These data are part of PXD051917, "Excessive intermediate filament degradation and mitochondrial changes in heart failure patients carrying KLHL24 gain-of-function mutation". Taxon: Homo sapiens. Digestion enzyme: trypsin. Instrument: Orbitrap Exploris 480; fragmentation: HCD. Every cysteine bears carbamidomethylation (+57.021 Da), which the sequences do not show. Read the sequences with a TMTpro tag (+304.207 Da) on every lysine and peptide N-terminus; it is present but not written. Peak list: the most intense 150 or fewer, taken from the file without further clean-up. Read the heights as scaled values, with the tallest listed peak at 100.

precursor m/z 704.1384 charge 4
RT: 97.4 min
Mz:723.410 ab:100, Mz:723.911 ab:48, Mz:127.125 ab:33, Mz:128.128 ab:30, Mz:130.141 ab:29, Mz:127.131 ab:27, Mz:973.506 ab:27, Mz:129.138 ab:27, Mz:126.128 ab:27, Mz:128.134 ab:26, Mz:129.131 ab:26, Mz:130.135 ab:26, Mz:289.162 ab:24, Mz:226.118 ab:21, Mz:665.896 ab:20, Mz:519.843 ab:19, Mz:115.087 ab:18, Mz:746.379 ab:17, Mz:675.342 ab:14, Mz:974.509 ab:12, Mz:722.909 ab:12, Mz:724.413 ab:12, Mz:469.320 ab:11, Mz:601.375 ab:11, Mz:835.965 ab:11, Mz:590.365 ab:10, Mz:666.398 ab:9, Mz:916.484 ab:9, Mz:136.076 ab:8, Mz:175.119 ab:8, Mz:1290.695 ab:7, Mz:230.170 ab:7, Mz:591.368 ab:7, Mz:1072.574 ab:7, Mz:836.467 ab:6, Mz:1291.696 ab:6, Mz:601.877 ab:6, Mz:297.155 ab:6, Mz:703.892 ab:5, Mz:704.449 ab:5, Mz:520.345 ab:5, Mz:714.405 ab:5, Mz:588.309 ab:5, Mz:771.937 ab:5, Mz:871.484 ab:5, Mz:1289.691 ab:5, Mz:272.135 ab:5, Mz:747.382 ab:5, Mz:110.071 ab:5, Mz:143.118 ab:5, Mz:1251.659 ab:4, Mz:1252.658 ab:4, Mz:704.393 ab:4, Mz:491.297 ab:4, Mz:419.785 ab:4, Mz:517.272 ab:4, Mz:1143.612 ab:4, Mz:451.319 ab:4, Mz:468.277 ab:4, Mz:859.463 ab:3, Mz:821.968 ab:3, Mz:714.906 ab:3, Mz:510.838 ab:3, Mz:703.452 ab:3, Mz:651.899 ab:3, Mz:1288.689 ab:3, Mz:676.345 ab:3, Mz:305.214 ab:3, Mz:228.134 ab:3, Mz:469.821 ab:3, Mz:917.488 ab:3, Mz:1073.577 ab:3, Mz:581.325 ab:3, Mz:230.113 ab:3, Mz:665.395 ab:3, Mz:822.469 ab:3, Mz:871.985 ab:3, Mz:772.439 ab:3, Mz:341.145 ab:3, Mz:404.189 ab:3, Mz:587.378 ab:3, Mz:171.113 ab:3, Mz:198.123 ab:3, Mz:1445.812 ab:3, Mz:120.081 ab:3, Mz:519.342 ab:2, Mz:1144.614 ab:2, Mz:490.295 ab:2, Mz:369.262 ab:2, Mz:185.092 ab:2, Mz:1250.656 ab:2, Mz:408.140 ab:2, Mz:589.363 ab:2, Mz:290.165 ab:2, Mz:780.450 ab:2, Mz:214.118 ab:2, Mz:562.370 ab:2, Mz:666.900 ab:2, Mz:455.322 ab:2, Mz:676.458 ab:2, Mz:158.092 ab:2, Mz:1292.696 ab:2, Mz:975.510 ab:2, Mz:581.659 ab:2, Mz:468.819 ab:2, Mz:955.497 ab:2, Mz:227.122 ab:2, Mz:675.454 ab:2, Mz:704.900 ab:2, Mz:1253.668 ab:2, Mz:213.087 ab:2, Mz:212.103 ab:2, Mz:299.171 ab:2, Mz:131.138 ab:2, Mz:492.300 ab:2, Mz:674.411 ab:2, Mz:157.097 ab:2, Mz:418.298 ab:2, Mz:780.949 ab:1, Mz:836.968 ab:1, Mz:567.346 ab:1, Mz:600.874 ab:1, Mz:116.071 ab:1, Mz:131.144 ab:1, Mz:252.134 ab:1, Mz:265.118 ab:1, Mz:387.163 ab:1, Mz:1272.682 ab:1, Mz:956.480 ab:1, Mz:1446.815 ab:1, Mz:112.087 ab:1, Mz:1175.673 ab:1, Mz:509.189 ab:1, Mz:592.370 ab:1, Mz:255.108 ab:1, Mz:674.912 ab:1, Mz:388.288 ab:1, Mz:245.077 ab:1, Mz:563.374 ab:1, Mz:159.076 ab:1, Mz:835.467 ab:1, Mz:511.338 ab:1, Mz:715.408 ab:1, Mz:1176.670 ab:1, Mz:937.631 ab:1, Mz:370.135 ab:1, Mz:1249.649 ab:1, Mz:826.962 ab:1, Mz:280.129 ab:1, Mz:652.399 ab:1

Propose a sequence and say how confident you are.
{"KTVTYEDPQAVGGLASALDNR": 0.99}

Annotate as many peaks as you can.
112.087 immonium R-NH3
126.128 tag reporter
127.125 tag reporter
127.131 tag reporter
128.128 tag reporter
128.134 tag reporter
129.131 tag reporter
129.138 tag reporter
130.135 tag reporter
130.141 tag reporter
131.138 tag reporter
131.144 tag reporter
136.076 immonium Y
143.118 AV-CO internal
157.097 VG internal
158.092 y1-NH3
159.076 AS internal
171.113 AV internal
175.119 y1
185.092 DP-CO internal
198.123 PQ-CO internal
212.103 ASA-H2O internal
213.087 DP internal
214.118 VGG internal
226.118 PQ internal
227.122 PQ internal isotope
228.134 AVG internal
230.113 ASA internal
245.077 ED internal
265.118 TY internal
272.135 y2-NH3
289.162 y2
290.165 y2 isotope
297.155 PQA internal
299.171 QAV internal
305.214 whole tag
341.145 DPQ internal
369.262 b1++
387.163 y3-NH3
404.189 y3
408.140 YED internal
419.785 b2++
469.320 b3++
469.821 b3++ isotope
509.189 TYED internal
510.838 b4-H2O++
511.338 b4-H2O++ isotope
517.272 y4
519.843 b4++
520.345 b4++ isotope
588.309 y5
601.375 b5++
601.877 b5++ isotope
665.896 b6++
666.398 b6++ isotope
666.900 b6++ 2nd isotope
675.342 y6
676.345 y6 isotope
714.405 b7-H2O++
714.906 b7-H2O++ isotope
715.408 b7-H2O++ 2nd isotope
723.410 b7++
723.911 b7++ isotope
724.413 b7++ 2nd isotope
746.379 y7
747.382 y7 isotope
771.937 b8++
772.439 b8++ isotope
826.962 b9-H2O++
835.965 b9++
836.467 b9++ isotope
836.968 b9++ 2nd isotope
859.463 y8
871.484 b10++
871.985 b10++ isotope
916.484 y9
917.488 y9 isotope
937.631 b3
955.497 y10-H2O
956.480 y10-NH3
973.506 y10
974.509 y10 isotope
975.510 y10 2nd isotope
1072.574 y11
1073.577 y11 isotope
1143.612 y12
1144.614 y12 isotope
1445.812 b7
1446.815 b7 isotope

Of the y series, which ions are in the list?
y1, y2, y3, y4, y5, y6, y7, y8, y9, y10, y11 and y12.

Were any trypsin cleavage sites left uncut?
The chain stayed uncut after K1, which makes 1.